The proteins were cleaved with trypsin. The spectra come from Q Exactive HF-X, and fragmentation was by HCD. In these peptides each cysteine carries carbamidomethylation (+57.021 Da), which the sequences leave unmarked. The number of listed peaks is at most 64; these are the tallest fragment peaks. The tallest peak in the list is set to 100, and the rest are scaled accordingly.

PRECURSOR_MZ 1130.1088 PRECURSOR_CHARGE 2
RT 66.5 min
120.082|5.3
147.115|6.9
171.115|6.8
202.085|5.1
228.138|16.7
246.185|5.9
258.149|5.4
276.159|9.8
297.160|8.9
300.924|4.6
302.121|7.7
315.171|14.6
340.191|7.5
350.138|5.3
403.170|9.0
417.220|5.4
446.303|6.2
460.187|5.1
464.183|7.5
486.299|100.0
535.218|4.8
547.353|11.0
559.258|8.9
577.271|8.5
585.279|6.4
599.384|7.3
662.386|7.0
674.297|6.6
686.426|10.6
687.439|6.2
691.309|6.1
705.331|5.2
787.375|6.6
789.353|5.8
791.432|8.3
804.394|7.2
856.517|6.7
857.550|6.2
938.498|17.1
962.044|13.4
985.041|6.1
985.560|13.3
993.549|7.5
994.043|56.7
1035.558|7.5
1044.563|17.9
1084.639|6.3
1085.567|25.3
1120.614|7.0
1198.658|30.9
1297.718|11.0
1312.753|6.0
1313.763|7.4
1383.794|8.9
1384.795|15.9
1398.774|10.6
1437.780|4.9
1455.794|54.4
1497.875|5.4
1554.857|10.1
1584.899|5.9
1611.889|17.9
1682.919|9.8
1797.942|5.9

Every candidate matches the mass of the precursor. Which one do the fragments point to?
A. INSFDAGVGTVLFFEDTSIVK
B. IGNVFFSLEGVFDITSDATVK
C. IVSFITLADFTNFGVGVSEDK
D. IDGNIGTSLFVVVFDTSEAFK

Chosen: A (INSFDAGVGTVLFFEDTSIVK).

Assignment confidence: 90%
Identified fragments: 120.082 -> immonium F, 147.115 -> y1, 202.085 -> int NS, 228.138 -> b2, 246.185 -> y2, 258.149 -> int VGT, 297.160 -> b3-H2O, 315.171 -> b3, 350.138 -> int SFD, 446.303 -> y4, 464.183 -> int NSFD, 547.353 -> y5, 559.258 -> b5-H2O, 577.271 -> b5, 662.386 -> y6, 705.331 -> b7, 787.375 -> b8-NH3, 791.432 -> y7, 804.394 -> b8, 938.498 -> y8, 1085.567 -> y9, 1198.658 -> y10, 1297.718 -> y11, 1398.774 -> y12, 1437.780 -> y13-H2O, 1455.794 -> y13, 1554.857 -> y14, 1611.889 -> y15, 1682.919 -> y16, 1797.942 -> y17